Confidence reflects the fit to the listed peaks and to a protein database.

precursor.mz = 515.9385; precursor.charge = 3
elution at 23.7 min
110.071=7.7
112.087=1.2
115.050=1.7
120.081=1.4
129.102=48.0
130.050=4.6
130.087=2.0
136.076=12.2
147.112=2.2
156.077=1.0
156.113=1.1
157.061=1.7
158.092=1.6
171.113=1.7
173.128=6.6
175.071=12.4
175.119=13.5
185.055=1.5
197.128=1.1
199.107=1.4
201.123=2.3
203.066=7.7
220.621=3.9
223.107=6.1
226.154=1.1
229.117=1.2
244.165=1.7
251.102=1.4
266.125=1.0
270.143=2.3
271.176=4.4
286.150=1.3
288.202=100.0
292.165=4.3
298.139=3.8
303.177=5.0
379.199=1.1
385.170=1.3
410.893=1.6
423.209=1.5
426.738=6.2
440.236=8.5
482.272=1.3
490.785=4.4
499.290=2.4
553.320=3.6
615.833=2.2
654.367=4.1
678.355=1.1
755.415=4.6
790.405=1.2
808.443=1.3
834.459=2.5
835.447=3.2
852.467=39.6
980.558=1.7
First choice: DSLSYKPTTLHQR
Certainty: very strong, 99%
Formula: C67H108N20O22; Precursor mass error: -0.7 ppm; Source protein: Oxysterol-binding protein homolog 3 (OSH3, P38713); Observed mass: 1544.794 Da
What each peak is:
110.071  imm. H
112.087  imm. R-NH3
136.076  imm. Y
158.092  y1-NH3
171.113  int(PT-CO)
173.128  int(SL-CO)
175.071  a2
175.119  y1
185.055  b2-H2O
199.107  int(PT)
201.123  int(SL)
203.066  b2
220.621  y3++
223.107  int(SY-CO)
226.154  int(KP)
251.102  int(SY)
266.125  int(HQ)
286.150  y2-NH3
292.165  int(YK)
298.139  b3-H2O
303.177  y2
379.199  int(SYK)
385.170  b4-H2O
410.893  y10+++
423.209  y3-NH3
426.738  y7++
440.236  y3
482.272  y8-NH3++
490.785  y8++
553.320  y4
615.833  y10++
654.367  y5
678.355  int(PTTLHQ)
755.415  y6
834.459  y7-H2O
835.447  y7-NH3
852.467  y7
980.558  y8

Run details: Sample origin: Saccharomyces cerevisiae. Experimental condition: material: purified Dot1p protein (gel band). Peptides were produced with trypsin as the protease. What were the spectra measured on? Q Exactive HF.